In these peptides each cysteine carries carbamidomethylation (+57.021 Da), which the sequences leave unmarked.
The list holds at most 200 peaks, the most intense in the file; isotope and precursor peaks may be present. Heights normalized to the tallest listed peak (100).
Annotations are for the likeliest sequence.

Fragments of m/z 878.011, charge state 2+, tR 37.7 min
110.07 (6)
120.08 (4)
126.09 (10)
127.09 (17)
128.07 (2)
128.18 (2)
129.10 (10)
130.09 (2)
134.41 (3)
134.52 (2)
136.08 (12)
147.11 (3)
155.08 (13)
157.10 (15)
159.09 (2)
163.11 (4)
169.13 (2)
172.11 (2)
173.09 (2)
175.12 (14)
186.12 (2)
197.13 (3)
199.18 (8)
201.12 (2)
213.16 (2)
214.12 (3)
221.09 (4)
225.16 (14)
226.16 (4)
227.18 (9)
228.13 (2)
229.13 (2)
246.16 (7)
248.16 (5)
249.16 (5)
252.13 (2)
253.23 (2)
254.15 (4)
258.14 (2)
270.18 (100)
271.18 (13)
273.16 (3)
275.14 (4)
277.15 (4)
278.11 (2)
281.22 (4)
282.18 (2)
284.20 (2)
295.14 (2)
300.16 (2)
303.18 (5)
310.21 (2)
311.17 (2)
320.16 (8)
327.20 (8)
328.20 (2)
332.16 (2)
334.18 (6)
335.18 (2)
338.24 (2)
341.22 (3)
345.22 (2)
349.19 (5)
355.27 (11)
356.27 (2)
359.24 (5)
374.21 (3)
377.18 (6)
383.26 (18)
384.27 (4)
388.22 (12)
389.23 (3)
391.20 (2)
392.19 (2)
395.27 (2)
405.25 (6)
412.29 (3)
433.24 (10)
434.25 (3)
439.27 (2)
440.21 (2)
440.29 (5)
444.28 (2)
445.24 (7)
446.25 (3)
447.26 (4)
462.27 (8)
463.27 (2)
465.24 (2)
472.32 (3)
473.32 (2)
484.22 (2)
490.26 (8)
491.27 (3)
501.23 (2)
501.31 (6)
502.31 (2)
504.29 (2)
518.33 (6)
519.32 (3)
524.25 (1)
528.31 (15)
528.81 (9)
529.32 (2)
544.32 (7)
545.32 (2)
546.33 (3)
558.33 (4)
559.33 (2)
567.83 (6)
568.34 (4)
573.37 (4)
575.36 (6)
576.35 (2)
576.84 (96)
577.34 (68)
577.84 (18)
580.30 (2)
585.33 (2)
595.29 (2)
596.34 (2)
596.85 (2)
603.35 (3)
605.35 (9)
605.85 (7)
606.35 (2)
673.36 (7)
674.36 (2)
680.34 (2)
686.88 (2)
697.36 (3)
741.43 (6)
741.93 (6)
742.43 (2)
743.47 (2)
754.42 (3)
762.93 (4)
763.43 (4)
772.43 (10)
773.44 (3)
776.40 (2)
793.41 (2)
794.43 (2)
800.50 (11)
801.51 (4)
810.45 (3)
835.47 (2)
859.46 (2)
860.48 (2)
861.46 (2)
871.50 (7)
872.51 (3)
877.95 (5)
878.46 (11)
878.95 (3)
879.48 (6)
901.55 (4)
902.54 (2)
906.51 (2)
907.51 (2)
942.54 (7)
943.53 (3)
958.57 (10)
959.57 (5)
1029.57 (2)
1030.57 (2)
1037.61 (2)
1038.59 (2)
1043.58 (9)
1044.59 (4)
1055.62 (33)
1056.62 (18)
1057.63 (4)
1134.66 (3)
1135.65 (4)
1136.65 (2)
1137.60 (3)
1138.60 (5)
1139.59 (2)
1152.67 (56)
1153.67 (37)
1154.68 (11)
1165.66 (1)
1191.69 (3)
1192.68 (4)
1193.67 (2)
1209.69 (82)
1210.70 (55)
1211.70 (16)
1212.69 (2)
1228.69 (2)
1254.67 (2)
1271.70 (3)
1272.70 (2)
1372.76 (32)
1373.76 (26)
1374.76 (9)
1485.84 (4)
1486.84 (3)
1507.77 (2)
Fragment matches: 175.12 [y1 +R]; 246.16 [y2 +A]; 359.24 [y3 +L]; 472.32 [y4 +L]; 573.37 [y5 +T]; 800.50 [y7 +GK(+42.01)]; 901.55 [y8 +T]; 958.57 [y9 +G]; 1055.62 [y10 +P]; 528.31 [y10(2+)]; 1152.67 [y11 +P]; 576.84 [y11(2+)]; 1209.69 [y12 +G]; 605.35 [y12(2+)]; 1372.76 [y13 +Y]; 686.88 [y13(2+)]; 1485.84 [y14 +L]; 157.10 [b2 +GV]; 270.18 [b3 +L]; 383.26 [b4 +L]; 546.33 [b5 +Y]; 603.35 [b6 +G]; 229.13 [y2-NH3]; 1037.61 [y10-H2O]; 1038.59 [y10-NH3]; 1134.66 [y11-H2O]; 1135.65 [y11-NH3]; 567.83 [y11-H2O(2+)]; 1191.69 [y12-H2O]; 1192.68 [y12-NH3]; 596.34 [y12-H2O(2+)]; 585.33 [b6-H2O]; 129.10 [a2]; 355.27 [a4]; 518.33 [a5]; 575.36 [a6]; 127.09 [GP-CO internal]; 155.08 [GP internal]; 199.18 [LL-CO internal]; 213.16 [VL internal]; 221.09 [YG internal]; 227.18 [LL internal]; 228.13 [GK(+42.01) internal]; 249.16 [LY-CO internal]; 252.13 [GPP internal]; 277.15 [LY internal]; 334.18 [LYG internal]; 447.26 [LLYG internal]; 126.09 [immonium K(ac)-NH3]; 136.08 [immonium Y]; 271.18 [b3 iso1]; 335.18 [LYG internal iso1]; 356.27 [a4 iso1]; 384.27 [b4 iso1]; 528.81 [y10(2+) iso1]; 529.32 [y10(2+) iso2]; 568.34 [y11-H2O(2+) iso1]; 576.35 [a6 iso1]; 577.34 [y11(2+) iso1]; 577.84 [y11(2+) iso2]; 596.85 [y12-H2O(2+) iso1]; 605.85 [y12(2+) iso1]; 606.35 [y12(2+) iso2]; 801.51 [y7 iso1]; 959.57 [y9 iso1]; 1056.62 [y10 iso1]; 1057.63 [y10 iso2]; 1153.67 [y11 iso1]; 1154.68 [y11 iso2]; 1193.67 [y12-NH3 iso1]; 1210.70 [y12 iso1]; 1211.70 [y12 iso2]; 1373.76 [y13 iso1]; 1374.76 [y13 iso2]; 1486.84 [y14 iso1]
Ranked matches:
- GVLLYGPPGTGK(+42.01)TLLAR, almost certain
Bond coverage: 14 of 16 | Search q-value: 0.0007 | Protein match: ATP-dependent zinc metalloprotease FtsH (ftsH, Q9X8I4) | Observed mass: 1754.007 Da | Stretches of unproven order: G1-V2, G11-K12

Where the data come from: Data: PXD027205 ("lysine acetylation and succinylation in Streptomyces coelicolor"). Organism(s): Streptomyces coelicolor. Sample conditions: strain: M145; material: mycelium cells; medium: TSB with 50 mM glucose; time: log phase, 2 days. Digestion: trypsin. Instrument: Q Exactive HF-X, HCD.